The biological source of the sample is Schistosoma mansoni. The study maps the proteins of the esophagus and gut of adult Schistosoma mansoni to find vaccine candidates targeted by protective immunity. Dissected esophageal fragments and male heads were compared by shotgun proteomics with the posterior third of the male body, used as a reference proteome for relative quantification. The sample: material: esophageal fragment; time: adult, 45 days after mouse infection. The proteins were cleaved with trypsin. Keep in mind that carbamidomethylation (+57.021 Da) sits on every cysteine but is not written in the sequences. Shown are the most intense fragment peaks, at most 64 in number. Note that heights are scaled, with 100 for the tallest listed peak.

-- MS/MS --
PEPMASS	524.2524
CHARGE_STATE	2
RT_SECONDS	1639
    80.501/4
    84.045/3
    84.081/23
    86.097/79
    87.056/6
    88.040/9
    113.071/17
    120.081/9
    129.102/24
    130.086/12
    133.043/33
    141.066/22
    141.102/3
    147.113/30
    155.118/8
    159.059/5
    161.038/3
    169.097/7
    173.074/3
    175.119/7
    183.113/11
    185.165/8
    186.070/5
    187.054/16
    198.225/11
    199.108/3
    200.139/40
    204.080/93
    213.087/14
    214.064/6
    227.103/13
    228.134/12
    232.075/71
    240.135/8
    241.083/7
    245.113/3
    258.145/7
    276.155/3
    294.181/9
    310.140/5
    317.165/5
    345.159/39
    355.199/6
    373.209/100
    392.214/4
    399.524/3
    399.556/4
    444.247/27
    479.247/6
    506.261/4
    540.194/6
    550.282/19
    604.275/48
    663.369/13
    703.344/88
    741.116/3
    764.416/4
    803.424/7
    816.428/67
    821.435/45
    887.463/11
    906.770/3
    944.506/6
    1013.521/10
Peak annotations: 147.11: y1 +K, 276.16: y2 +E, 373.21: y3 +P, 444.25: y4 +A, 604.28: y5 +C, 703.34: y6 +V, 816.43: y7 +I, 887.46: y8 +A, 232.08: b2 +CA, 345.16: b3 +I, 129.10: y1-H2O, 130.09: y1-NH3, 258.15: y2-H2O, 355.20: y3-H2O, 214.06: b2-H2O, 133.04: a1, 204.08: a2, 317.17: a3, 141.10: AP-CO internal, 169.10: AP internal, 199.11: PE-CO internal, 227.10: PE internal, 84.05: E-H2O immonium, 84.08: K-NH3 immonium, 86.10: L/I immonium
First choice: CAIVCAPEK
Certainty: firm, 99%
Chemical formula: C43H74N12O14S2
Mass error: +1.3 ppm
Bond coverage: 8 of 8
Species: Schistosoma mansoni
Observed mass: 1046.490 Da
Residues the ladder does not order: none